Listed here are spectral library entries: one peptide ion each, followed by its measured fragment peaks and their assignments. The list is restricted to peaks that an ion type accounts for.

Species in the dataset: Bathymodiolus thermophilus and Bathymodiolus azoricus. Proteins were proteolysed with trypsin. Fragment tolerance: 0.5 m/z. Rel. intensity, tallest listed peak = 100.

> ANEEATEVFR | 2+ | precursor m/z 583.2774
- pk 186.05 11 = b2
- pk 298.19 7 = b3-NH3
- pk 315.33 17 = b3
- pk 322.30 34 = y2
- pk 421.36 45 = y3
- pk 427.30 12 = b4-NH3
- pk 444.25 20 = b4
- pk 490.80 16 = y8²⁺
- pk 497.40 5 = b5-H2O
- pk 498.29 13 = b5-NH3
- pk 515.21 12 = b5
- pk 547.95 11 = y9²⁺
- pk 550.38 35 = y4
- pk 551.39 9 = y4+i
- pk 574.12 100 = precursor-H2O²⁺
- pk 598.28 6 = b6-H2O
- pk 651.38 62 = y5
- pk 652.40 12 = y5+i
- pk 704.52 5 = y6-H2O
- pk 722.44 69 = y6
- pk 723.50 22 = y6+i
- pk 745.39 9 = b7
- pk 827.38 13 = b8-NH3
- pk 844.44 12 = b8
- pk 851.49 44 = y7
- pk 852.51 14 = y7+i
- pk 980.48 32 = y8
- pk 981.57 19 = y8+i
- pk 991.54 7 = b9
Conf.: 0.99

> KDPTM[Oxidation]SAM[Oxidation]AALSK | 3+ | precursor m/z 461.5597
- pk 234.20 9 = y2
- pk 244.19 5 = b2
- pk 318.73 9 = y6²⁺
- pk 329.87 16 = b6-H2O²⁺
- pk 338.84 10 = b6²⁺
- pk 347.43 14 = y3
- pk 365.36 74 = b7-H2O²⁺
- pk 374.36 33 = b7²⁺
- pk 397.71 8 = y8²⁺
- pk 418.37 11 = y4
- pk 447.89 29 = b8²⁺
- pk 483.38 10 = b9²⁺
- pk 489.33 33 = y5
- pk 490.46 6 = y5+i
- pk 561.29 12 = a5 or y11-H2O²⁺
- pk 570.47 10 = y11²⁺
- pk 575.40 11 = b11²⁺
- pk 589.38 7 = b5
- pk 636.39 100 = y6
- pk 637.38 25 = y6+i
- pk 658.37 8 = b6-H2O
- pk 676.36 8 = b6
- pk 707.52 5 = y7
- pk 794.50 8 = y8
Conf.: 0.99

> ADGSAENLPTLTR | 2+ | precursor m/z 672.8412
- pk 276.22 6 = y2
- pk 313.22 3 = b4-H2O
- pk 384.29 3 = b5-H2O
- pk 389.44 2 = y3
- pk 402.28 3 = b5
- pk 490.40 3 = y4
- pk 513.19 5 = b6-H2O
- pk 531.23 4 = b6
- pk 532.11 1 = b6+i
- pk 570.99 3 = y11-H2O²⁺
- pk 579.86 6 = y11²⁺
- pk 587.38 100 = y5
- pk 588.37 21 = y5+i
- pk 627.40 2 = b7-H2O
- pk 628.28 8 = b7-NH3
- pk 629.23 2 = b7-NH3+i
- pk 645.32 4 = b7
- pk 646.28 2 = b7+i
- pk 663.78 12 = precursor-H2O²⁺
- pk 700.51 14 = y6
- pk 701.47 5 = y6+i
- pk 740.36 12 = b8-H2O
- pk 741.32 22 = b8-NH3
- pk 742.33 5 = b8-NH3+i
- pk 758.40 27 = b8
- pk 759.40 6 = b8+i
- pk 814.48 26 = y7
- pk 815.57 9 = y7+i
- pk 943.58 17 = y8
- pk 944.49 8 = y8+i
- pk 956.44 1 = b10
- pk 1014.50 10 = y9
- pk 1015.58 5 = y9+i
- pk 1069.55 2 = b11
- pk 1170.63 2 = b12
Conf.: 0.99

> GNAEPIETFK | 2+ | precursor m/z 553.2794
- pk 172.02 4 = b2
- pk 243.20 8 = b3
- pk 354.25 5 = b4-H2O
- pk 355.22 16 = b4-NH3
- pk 356.24 3 = b4-NH3+i
- pk 372.24 32 = b4
- pk 373.24 5 = b4+i
- pk 395.28 5 = y3
- pk 524.33 4 = y4
- pk 544.46 62 = precursor-H2O²⁺
- pk 637.31 5 = y5
- pk 711.40 3 = b7
- pk 734.43 100 = y6
- pk 735.43 29 = y6+i
- pk 812.33 3 = b8
- pk 863.47 15 = y7
- pk 864.47 7 = y7+i
- pk 934.53 15 = y8
- pk 935.53 4 = y8+i
Conf.: 0.99

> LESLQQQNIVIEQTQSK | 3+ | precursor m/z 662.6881
- pk 417.18 11 = y7²⁺
- pk 463.22 15 = y4
- pk 471.26 13 = b8²⁺
- pk 514.35 10 = y9-H2O²⁺
- pk 527.85 89 = b9²⁺
- pk 577.23 51 = b10²⁺
- pk 591.34 24 = y5
- pk 633.99 27 = b11²⁺
- pk 644.43 13 = y11²⁺
- pk 698.41 7 = b12²⁺
- pk 699.47 10 = b6 or y12-H2O²⁺
- pk 702.29 6 = y6-H2O
- pk 708.38 8 = y12²⁺
- pk 720.36 45 = y6
- pk 721.41 12 = y6+i
- pk 810.40 7 = b7-NH3
- pk 813.06 32 = b14²⁺
- pk 815.51 8 = y7-H2O
- pk 827.51 5 = b7
- pk 833.45 100 = y7
- pk 834.49 22 = y7+i
- pk 877.01 8 = b15²⁺
- pk 920.73 16 = b16²⁺
- pk 932.48 42 = y8
- pk 933.59 14 = y8+i
- pk 941.43 23 = b8
- pk 942.45 6 = b8+i
- pk 1054.49 35 = b9
- pk 1055.59 14 = b9+i
- pk 1153.74 19 = b10
- pk 1154.60 7 = b10+i
Conf.: 0.99